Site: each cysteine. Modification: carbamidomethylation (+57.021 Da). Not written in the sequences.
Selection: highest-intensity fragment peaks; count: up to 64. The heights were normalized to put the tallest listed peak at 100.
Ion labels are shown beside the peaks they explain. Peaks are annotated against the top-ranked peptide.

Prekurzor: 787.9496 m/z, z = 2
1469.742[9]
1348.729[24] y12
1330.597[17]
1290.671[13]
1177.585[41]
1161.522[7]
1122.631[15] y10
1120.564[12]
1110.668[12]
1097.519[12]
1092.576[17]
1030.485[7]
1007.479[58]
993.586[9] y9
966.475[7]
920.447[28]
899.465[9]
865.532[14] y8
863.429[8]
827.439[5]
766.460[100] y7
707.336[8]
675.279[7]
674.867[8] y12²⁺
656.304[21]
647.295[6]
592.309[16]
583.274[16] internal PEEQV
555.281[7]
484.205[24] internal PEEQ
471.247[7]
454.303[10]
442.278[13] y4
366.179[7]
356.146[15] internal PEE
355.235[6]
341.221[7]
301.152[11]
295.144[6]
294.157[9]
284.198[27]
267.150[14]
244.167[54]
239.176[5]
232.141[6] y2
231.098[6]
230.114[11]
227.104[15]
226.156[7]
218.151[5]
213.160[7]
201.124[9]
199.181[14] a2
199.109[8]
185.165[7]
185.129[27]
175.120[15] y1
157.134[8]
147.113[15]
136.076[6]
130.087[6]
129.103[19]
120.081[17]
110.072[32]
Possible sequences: {"IIPEEQVPVQPIGR": "99%"}
Mods: none
Theoretical neutral mass: 1573.8828 Da
Intensity explained: 28%
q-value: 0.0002
Species: Streptomyces rimosus
Precursor neutral mass: 1573.885 Da

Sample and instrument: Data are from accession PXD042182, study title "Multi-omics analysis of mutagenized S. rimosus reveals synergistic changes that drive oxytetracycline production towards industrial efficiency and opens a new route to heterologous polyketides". This one is from Streptomyces rimosus subsp. rimosus. The sample: material: cells. Protease for the digest: trypsin. Instrument: Q Exactive HF. Note that fragments of known charge are reported as if singly charged.